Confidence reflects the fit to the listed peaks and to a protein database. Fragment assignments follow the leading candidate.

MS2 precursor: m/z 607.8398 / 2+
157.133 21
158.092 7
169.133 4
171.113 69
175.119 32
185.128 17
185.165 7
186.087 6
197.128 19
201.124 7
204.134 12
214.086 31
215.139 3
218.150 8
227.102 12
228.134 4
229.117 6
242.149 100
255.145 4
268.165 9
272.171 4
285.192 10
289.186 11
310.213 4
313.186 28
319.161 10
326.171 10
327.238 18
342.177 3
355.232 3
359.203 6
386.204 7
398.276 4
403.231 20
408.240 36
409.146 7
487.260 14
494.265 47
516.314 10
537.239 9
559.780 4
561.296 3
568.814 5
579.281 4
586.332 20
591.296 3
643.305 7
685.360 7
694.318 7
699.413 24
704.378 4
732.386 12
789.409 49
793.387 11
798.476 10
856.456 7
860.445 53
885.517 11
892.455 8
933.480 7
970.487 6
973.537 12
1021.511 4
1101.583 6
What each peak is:
ion	m/z
int(AL-CO)	157.133
int(NA-CO)	158.092
b2	171.113
int(AL)	185.128
int(NA)	186.087
y2-NH3	201.124
y2	218.150
int(IN)	228.134
b3	242.149
y3	289.186
int(GALA)	313.186
a4	327.238
b4	355.232
y4-NH3	386.204
y4	403.231
y5	516.314
y7	732.386
y8	789.409
y9	860.445
y10	973.537
y12	1101.583
Assignment: LGALAGSEINAAK
Probability: 99%
Not ruled out: nothing close
Modifications: none | Share of listed intensity explained: 51% | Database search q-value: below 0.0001 | Source protein: Tyrosine--tRNA ligase (tyrS, Q5LQK5) | Species: Ruegeria pomeroyi | Neutral mass: 1213.665 Da | Residues whose order the peaks leave open: S7-E8, A12-K13

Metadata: Organisms in this study: Alteromonas macleodii and Ruegeria pomeroyi DSS-3. Conditions of this sample: strain: DSS-3; material: cells; medium: acetate. enzyme=trypsin. The mass spectrometer was Orbitrap Fusion.